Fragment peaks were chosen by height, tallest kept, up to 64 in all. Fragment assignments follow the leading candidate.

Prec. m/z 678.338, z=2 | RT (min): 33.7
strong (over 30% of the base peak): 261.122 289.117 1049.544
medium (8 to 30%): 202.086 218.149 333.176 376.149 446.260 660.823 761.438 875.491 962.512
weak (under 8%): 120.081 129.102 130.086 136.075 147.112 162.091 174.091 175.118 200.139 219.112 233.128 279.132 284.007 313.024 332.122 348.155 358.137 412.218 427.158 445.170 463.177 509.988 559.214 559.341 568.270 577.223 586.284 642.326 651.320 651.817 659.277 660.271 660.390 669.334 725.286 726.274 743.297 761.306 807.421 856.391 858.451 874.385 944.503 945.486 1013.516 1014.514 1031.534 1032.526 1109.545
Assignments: 147.112 [y1] | 218.149 [y2] | 333.176 [y3] | 446.260 [y4] | 559.341 [y5] | 660.390 [y6] | 761.438 [y7] | 962.512 [y9] | 1049.544 [y10] | 129.102 [y1-H2O] | 130.086 [y1-NH3] | 200.139 [y2-H2O] | 858.451 [y8-NH3] | 944.503 [y9-H2O] | 945.486 [y9-NH3] | 1031.534 [y10-H2O] | 1032.526 [y10-NH3] | 289.117 [b2-H2O] | 376.149 [b3-H2O] | 463.177 [b4-H2O] | 577.223 [b5-H2O] | 279.132 [a2] | 669.334 [parent-H2O++] | 136.075 [immonium Y]
Proposed peptide: (ac)-TYSSNTTLLDAK
Confidence: 0.99
Elemental formula: C58H94N14O23
Monoisotopic mass: 1354.6616 Da
Matched intensity: 54%
Protein match: UNC5C-like protein (UNC5CL, Q8IV45)
Residues the ladder does not order: T1-Y2, S4-N5

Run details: Derived from Homo sapiens. Protease for the digest: trypsin. MS/MS fragmentation: HCD.